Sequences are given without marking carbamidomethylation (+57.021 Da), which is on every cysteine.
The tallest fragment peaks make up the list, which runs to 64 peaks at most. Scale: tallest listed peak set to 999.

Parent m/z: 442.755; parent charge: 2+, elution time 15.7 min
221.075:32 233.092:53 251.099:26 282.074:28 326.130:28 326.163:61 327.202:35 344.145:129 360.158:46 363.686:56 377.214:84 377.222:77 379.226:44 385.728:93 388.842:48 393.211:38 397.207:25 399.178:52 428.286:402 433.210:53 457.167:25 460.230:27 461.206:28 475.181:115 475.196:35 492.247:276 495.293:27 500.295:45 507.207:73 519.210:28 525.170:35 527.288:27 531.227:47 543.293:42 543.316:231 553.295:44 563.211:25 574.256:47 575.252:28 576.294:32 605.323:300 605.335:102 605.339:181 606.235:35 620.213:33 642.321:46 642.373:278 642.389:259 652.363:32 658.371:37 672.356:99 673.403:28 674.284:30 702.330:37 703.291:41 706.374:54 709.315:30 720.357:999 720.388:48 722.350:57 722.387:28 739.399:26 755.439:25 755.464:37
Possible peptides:
* ELVDPIAK (confidence 0.98)
PTMs: none; Elemental formula: C40H69N9O13; Theoretical neutral mass: 883.5015 Da; Backbone bonds with an ion: 4 of 7; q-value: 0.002; From protein: Chaperone protein ClpB (clpB, Q9A9T4); Protein positions: 822-829; Protein's organism: Caulobacter vibrioides; Neutral mass: 883.495 Da
Fragment matches:
221.075 32 ?
233.092 53 ?
251.099 26 ?
282.074 28 ?
326.130 28 ?
326.163 61 ?
327.202 35 ?
344.145 129 ?
360.158 46 ?
363.686 56 ?
377.214 84 ?
377.222 77 ?
379.226 44 ?
385.728 93 ?
388.842 48 ?
393.211 38 ?
397.207 25 ?
399.178 52 ?
428.286 402 y4
433.210 53 ?
457.167 25 ?
460.230 27 ?
461.206 28 ?
475.181 115 ?
475.196 35 ?
492.247 276 ?
495.293 27 ?
500.295 45 ?
507.207 73 ?
519.210 28 ?
525.170 35 ?
527.288 27 ?
531.227 47 ?
543.293 42 ?
543.316 231 y5
553.295 44 ?
563.211 25 ?
574.256 47 ?
575.252 28 ?
576.294 32 ?
605.323 300 ?
605.335 102 ?
605.339 181 ?
606.235 35 ?
620.213 33 ?
642.321 46 ?
642.373 278 ?
642.389 259 y6
652.363 32 ?
658.371 37 ?
672.356 99 ?
673.403 28 ?
674.284 30 ?
702.330 37 ?
703.291 41 ?
706.374 54 ?
709.315 30 ?
720.357 999 ?
720.388 48 b7-H2O
722.350 57 ?
722.387 28 ?
739.399 26 ?
755.439 25 ?
755.464 37 y7
Likely co-fragmented peptide: YDIDMVK (2+, m/z 442.21): 377.222 y3, 492.247 y4, 507.207 b4, 605.335 y5, 720.357 y6

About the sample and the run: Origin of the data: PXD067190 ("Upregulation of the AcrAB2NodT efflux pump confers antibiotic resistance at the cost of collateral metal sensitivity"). Sample from Caulobacter vibrioides. The sample: material: whole cells (total protein fraction). Protein cleavage by trypsin. Instrument: timsTOF Pro.